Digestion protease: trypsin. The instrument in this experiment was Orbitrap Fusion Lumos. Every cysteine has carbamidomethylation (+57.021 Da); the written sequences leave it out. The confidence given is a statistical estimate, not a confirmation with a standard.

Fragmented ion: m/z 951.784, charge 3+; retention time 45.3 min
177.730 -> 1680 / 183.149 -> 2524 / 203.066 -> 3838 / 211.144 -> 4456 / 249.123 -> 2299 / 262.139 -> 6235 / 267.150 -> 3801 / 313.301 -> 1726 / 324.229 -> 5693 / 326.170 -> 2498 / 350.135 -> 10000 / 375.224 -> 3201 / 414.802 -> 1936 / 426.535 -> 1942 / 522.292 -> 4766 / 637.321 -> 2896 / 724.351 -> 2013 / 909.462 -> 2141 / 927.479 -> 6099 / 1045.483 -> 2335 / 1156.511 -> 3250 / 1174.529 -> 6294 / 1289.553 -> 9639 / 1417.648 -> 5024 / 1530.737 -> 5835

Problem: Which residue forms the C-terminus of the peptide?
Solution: Lysine, K.

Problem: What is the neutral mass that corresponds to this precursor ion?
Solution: 2852.330 Da, the result of (m/z minus 1.00728) times 3.

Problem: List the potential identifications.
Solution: SDFFTADTDPLIIKN(+0.98)EGTYSDFIDK (very strong, 99%)

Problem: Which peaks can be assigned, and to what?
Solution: int PL-CO at 183.15, b2 at 203.07, int PL at 211.14, int FT at 249.12, y2 at 262.14, int PLI at 324.23, int DPL at 326.17, b3 at 350.14, y3 at 375.22, y4 at 522.29, y5 at 637.32, y6 at 724.35, y16²⁺ at 927.48, y9 at 1045.48, y10-H2O at 1156.51, y10 at 1174.53, y11 at 1289.55, y12 at 1417.65, y13 at 1530.74